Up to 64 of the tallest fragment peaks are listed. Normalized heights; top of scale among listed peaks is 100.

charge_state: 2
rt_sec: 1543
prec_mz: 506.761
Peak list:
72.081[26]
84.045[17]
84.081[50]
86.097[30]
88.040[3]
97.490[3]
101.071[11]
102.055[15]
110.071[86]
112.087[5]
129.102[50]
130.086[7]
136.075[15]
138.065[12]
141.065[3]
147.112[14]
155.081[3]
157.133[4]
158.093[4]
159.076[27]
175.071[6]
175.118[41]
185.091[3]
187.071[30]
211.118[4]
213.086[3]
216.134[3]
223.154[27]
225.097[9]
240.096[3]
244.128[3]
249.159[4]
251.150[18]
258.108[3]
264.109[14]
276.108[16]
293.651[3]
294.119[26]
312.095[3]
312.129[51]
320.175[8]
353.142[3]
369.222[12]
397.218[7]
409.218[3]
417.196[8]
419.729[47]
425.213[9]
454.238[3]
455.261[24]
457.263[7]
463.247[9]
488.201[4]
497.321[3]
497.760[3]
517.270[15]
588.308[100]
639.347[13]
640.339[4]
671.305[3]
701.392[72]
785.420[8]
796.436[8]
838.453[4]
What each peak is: imm. V = 72.081, imm. E-H2O = 84.045, imm. L/I = 86.097, imm. E = 102.055, imm. H = 110.071, imm. R-NH3 = 112.087, y1-NH3 = 158.093, b2 = 175.071, y1 = 175.118, int(HI-CO) = 223.154, int(SH) = 225.097, int(HI) = 251.150, b3-H2O = 294.119, b3 = 312.129, a4 = 397.218, int(SHIA) = 409.218, y7++ = 419.729, b4 = 425.213, y8-H2O++ = 454.238, y8++ = 463.247, precursor-H2O++ = 497.760, y4 = 517.270, y5 = 588.308, y6 = 701.392, y7 = 838.453
Peptide matches: {"SSHIANVER": 0.99}
Modifications: none
Formula: C41H69N15O15
Monoisotopic mass: 1011.5098 Da
Bonds covered: 6 of 8
Observed mass: 1011.507 Da
Order taken from the database: N6-E8

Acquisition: Derived from Mus musculus. Conditions of this sample: strain: Pkd1 flox/flox; Pax8rtTA; TetOCre; material: primary kidney cell culture; extract: anti-Anks3 immunoprecipitate, 75 kDa gel band. The proteins underwent trypsin digestion. Instrument: Q Exactive Plus.